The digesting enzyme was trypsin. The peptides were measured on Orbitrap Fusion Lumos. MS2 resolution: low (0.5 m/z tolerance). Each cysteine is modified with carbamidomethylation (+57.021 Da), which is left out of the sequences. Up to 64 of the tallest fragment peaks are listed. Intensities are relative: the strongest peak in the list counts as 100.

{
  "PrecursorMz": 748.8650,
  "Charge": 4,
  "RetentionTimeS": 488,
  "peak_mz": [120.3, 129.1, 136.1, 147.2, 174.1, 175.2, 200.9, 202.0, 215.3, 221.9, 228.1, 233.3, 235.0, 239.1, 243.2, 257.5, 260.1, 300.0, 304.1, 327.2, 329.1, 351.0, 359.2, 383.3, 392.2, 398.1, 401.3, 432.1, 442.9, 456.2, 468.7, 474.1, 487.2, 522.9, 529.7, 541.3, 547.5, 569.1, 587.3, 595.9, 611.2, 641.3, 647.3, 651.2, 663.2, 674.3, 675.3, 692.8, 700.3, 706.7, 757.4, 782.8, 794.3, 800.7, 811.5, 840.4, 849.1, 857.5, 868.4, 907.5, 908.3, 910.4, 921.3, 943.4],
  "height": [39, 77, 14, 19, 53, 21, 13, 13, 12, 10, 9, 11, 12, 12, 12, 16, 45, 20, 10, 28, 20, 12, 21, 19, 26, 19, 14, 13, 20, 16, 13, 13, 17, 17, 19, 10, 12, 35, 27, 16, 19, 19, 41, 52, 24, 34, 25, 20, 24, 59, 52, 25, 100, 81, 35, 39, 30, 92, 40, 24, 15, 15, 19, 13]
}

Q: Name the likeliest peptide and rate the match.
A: KQSESSFISGDINSTSTLNQGHSLNNAR
Confidence: 99%

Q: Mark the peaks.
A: b7 = 794.3, y16^2 = 857.5, y15^2 = 800.7, b2^2 = 129.1, y14^2 = 757.4, b6 = 647.3, y8 = 868.4, b24^3 or y24^3 = 840.4, y7 = 811.5, y6 = 674.3, y5 = 587.3, b8 = 907.5, b4-NH3 or y4-H2O = 456.2, b8 isotope = 908.3, y4 = 474.1, b2-H2O = 239.1

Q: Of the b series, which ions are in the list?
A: b2, b6, b7 and b8.

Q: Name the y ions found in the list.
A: y4, y5, y6, y7, y8, y14, y15 and y16.